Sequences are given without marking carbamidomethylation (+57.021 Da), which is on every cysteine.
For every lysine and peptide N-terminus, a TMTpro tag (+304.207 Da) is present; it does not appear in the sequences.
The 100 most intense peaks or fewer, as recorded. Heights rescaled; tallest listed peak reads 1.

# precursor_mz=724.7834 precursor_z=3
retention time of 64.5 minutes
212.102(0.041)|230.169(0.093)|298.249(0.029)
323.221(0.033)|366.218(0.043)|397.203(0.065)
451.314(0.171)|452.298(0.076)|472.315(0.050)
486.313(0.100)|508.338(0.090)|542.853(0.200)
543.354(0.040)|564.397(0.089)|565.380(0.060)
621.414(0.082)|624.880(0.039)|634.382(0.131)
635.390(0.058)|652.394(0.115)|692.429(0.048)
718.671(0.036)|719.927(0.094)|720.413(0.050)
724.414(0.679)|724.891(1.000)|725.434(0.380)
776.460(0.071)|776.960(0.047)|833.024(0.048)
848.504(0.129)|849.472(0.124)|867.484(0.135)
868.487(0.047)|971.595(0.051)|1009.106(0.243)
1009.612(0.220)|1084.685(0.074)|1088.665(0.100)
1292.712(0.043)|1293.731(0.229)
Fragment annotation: 451.31 (y1 +K), 508.34 (y2 +G), 621.41 (y3 +L), 1088.67 (y7), 971.60 (b3 +KAY), 486.31 (b3^2), 1084.69 (b4 +L), 542.85 (b4^2), 719.93 (b7^2 +PQE), 776.46 (b8^2 +L), 833.02 (b9^2 +L), 543.35 (b4^2 iso1), 776.96 (b8^2 iso1)
Assignment: KAYLPQELLGK
Confidence: 0.99
Elemental formula: C83[13C]21H173N17[15N]6O25
Monoisotopic mass: 2171.3500 Da
Precursor error: -9.9 ppm
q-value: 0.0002
Residues the ladder does not order: K1-Y3, P5-E7

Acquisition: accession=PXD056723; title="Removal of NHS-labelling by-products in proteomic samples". Organisms in this study: Homo sapiens and Bos taurus. Experimental condition: strain: Expi293; material: cell line tryptic peptides; treatment: Tris quench. The protease used was trypsin. Fragmentation: HCD; instrument: Orbitrap Ascend.